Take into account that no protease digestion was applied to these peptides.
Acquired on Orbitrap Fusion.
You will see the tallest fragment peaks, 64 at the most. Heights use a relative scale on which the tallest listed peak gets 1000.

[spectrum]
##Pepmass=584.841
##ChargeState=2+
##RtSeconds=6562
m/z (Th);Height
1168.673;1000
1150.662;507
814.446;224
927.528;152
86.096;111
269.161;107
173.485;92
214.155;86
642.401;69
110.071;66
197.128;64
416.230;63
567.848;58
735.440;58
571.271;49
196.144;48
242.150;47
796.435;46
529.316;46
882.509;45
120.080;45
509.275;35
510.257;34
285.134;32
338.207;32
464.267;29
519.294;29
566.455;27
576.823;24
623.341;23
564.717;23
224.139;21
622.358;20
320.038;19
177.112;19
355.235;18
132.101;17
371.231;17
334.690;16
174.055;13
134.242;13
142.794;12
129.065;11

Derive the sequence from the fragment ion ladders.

The uncharged mass of the precursor at m/z 584.841 (2+) is 1167.667 Da.

Stepping through the y ions from the C-terminus, beginning from water plus a proton (19.018):
y1 132.101: +113.083 = L/I
y2 269.161: +137.060 = H
y3 416.230: +147.069 = F
y4 529.316: +113.086 = L/I
y5 642.401: +113.085 = L/I
y7 814.446: +172.045 = possibly D + G (order not shown)
y8 927.528: +113.082 = L/I
What is left from the last y ion to MH+: 241.15 = possibly L/I + Q (order not shown)

b ladder as read from the N-terminus, with a proton (1.007) as the base:
b2 242.150: +241.143 = possibly L/I + Q (order not shown)
b3 355.235: +113.085 = L/I

Result: [gap 241.143]L[gap 172.045]LLFHL, incomplete where a mass is shown. L stands for leucine or isoleucine, which have the same mass.

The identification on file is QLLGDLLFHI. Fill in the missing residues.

241.143 = QL (calculated 241.143)
172.045 = GD (calculated 172.048)
The whole peptide comes to 1167.665 Da, against 1167.667 measured.

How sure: very high
Peak assignments:
y1+	132.101
y2+	269.161
y3+	416.230
y4+	529.316
y5+	642.401
y7+	814.446
y8+	927.528
y8++	464.267
b2+	242.150
b3+	355.235
b9++	519.294
y7-H2O+	796.435
b2-H2O+	224.139
b3-NH3+	338.207
b5-H2O+	509.275
b5-NH3+	510.257
b6-H2O+	622.358
b6-NH3+	623.341
b7-H2O+	735.440
b8-H2O+	882.509
a2+	214.155
precursor+	1168.673
int(FH)	285.134
imm L/I	86.096
imm H	110.071
imm F	120.080